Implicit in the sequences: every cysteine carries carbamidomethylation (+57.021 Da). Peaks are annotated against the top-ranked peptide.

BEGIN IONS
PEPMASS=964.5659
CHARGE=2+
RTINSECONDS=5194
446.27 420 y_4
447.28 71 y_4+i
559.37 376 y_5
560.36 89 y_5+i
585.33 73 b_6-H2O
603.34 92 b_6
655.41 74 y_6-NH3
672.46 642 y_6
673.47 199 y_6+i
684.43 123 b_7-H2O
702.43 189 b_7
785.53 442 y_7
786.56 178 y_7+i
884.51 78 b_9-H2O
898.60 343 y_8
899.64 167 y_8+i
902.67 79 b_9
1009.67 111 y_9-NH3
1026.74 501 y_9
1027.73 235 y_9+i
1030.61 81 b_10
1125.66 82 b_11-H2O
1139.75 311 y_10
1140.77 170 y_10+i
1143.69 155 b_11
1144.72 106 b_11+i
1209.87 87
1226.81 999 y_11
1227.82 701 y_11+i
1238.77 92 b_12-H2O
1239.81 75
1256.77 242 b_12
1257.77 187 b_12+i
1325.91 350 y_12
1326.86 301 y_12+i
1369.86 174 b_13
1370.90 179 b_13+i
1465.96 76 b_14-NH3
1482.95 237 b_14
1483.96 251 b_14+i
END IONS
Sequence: GLFDGLVSLQLLLLNANK
Chance of being right: 0.99
Molecular formula: C89H150N22O25
Error: +1.6 ppm
Order not fixed by the main ion series: G1-L6, N15-K18

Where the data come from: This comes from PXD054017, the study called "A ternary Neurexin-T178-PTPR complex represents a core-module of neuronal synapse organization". Organisms in this study: Mus musculus and Rattus norvegicus. Proteins were cut into peptides with trypsin. Precursor fragmentation: CID. MS2 resolution: low (0.5 m/z tolerance).